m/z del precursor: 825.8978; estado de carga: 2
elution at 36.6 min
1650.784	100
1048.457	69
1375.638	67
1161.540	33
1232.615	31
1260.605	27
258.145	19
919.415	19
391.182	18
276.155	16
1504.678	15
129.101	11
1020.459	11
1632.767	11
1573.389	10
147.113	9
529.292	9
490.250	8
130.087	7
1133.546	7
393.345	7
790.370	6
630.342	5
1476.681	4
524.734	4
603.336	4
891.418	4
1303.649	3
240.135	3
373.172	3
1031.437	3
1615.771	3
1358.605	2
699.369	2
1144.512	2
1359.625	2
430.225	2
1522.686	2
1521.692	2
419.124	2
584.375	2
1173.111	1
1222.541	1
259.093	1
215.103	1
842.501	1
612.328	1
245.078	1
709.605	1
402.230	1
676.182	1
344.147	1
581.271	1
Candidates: {"RC[Carbamidomethyl]IVTC[Carbamidomethyl]EELVDEK": "99%"}
Modifications: carbamidomethylation on C2 and carbamidomethylation on C6
Formula: C67H115N19O25S2
Precursor mass error: +3.5 ppm
Backbone bonds with an ion: 10 of 12
Fragment annotation: 129.101 = y1-H2O, 130.087 = y1-NH3, 147.113 = y1, 215.103 = internal VD, 245.078 = internal DE, 258.145 = y2-H2O, 259.093 = internal EE, 276.155 = y2, 344.147 = internal VDE, 373.172 = y3-H2O, 391.182 = y3, 402.230 = a3, 419.124 = internal C[Carbamidomethyl]EE, 430.225 = b3, 490.250 = y4, 524.734 = b8++, 529.292 = b4, 581.271 = b9++, 603.336 = y5, 612.328 = b5-H2O, 630.342 = b5, 790.370 = b6, 891.418 = a7, 919.415 = b7, 1020.459 = a8, 1031.437 = b8-NH3, 1048.457 = b8, 1133.546 = a9, 1144.512 = b9-NH3, 1161.540 = b9, 1232.615 = a10, 1260.605 = b10, 1358.605 = b11-NH3, 1375.638 = b11, 1476.681 = y12-H2O, 1504.678 = b12, 1650.784 = precursor

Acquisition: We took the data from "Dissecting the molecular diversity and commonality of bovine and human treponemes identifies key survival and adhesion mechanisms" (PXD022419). Sample conditions: organism: Treponema phagedenis; material: cell pellet. Digest: trypsin. For these measurements the instrument was Q Exactive.